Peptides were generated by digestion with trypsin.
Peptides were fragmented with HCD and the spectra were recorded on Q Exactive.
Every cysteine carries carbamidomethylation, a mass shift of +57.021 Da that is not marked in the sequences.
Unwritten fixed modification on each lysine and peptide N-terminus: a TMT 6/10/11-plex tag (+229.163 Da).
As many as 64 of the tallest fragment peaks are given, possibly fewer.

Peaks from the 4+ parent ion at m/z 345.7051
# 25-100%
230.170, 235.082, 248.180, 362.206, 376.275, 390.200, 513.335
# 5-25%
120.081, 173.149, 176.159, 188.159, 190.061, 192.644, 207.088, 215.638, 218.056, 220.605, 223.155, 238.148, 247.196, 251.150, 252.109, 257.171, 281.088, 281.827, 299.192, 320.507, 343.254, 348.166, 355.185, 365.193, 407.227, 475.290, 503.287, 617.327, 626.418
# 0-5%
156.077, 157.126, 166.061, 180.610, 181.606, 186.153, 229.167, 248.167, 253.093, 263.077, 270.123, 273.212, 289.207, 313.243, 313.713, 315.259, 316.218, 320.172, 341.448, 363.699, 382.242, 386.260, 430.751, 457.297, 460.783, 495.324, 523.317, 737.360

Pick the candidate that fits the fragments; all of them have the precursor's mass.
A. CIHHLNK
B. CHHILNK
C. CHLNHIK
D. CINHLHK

D, CINHLHK.

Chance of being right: 0.99
What each peak is:
| m/z | ion |
|---|---|
| 230.17 | cleaved tag |
| 376.28 | y1 |
| 390.20 | b1 |
| 513.34 | y2 |
| 362.21 | a1 |
| 252.11 | int. NH |
| 257.17 | y2++ |
| 223.16 | int. HL-CO |
| 617.33 | b3 |
| 626.42 | y3 |
| 251.15 | int. HL |
| 503.29 | b2 |
| 365.19 | int. INH |
| 475.29 | a2 |
| 737.36 | b4-NH3 |
| 430.75 | y5-NH3++ |
| 313.71 | y3++ |
| 495.32 | y2-H2O |
| 382.24 | y4++ |
| 341.45 | p-NH3++++ |